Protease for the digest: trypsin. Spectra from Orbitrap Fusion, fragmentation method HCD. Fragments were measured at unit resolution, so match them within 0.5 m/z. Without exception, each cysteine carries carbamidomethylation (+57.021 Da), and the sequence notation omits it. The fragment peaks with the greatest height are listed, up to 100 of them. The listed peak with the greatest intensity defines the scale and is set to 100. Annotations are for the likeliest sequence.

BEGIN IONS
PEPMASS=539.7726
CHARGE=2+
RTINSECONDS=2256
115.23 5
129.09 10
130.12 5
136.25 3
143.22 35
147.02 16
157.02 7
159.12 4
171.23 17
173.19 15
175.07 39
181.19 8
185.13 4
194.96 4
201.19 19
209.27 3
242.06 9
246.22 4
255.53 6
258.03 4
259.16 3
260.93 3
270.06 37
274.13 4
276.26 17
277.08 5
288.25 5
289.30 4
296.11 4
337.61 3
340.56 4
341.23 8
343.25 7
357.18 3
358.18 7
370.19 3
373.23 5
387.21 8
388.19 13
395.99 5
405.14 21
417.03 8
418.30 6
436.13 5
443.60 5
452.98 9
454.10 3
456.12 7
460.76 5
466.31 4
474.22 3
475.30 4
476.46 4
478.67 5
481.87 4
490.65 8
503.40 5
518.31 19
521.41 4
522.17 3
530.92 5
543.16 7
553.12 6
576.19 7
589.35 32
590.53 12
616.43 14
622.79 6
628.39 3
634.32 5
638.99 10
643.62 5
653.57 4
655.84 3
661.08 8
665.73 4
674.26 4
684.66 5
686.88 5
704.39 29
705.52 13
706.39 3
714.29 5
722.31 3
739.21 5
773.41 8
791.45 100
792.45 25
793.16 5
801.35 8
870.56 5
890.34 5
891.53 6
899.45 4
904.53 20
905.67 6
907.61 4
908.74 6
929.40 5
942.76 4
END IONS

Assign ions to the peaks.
{"y_2 +TR": 276.26, "y_3 +E": 405.14, "y_4 +I": 518.31, "y_5 +A": 589.35, "y_6 +D": 704.39, "y_7 +S": 791.45, "y_8 +I": 904.53, "y_8^2+": 452.98, "b_3 +SSI": 288.25, "y_3-NH3": 388.19, "y_7-H2O": 773.41, "b_3-H2O": 270.06, "b_4-H2O": 357.18, "a_2": 147.02, "b_2 or y_1": 175.07, "y_5 iso1": 590.53, "y_6 iso1": 705.52, "y_7 iso1": 792.45, "y_8 iso1": 905.67}

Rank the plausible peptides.
SSISDAIETR
ID confidence: 99%

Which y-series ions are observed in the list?
y2, y3, y4, y5, y6, y7 and y8.

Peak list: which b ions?
b3.

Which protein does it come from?
Methyltransferase type 12 (KEC54_18475, A0AAX3WAE4), residues 231 to 240; the same sequence is also encoded elsewhere (other genes: 1).

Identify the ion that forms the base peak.
Ion y_7 is the peak at m/z 791.45: the last 7 residues (SDAIETR), charge 1+.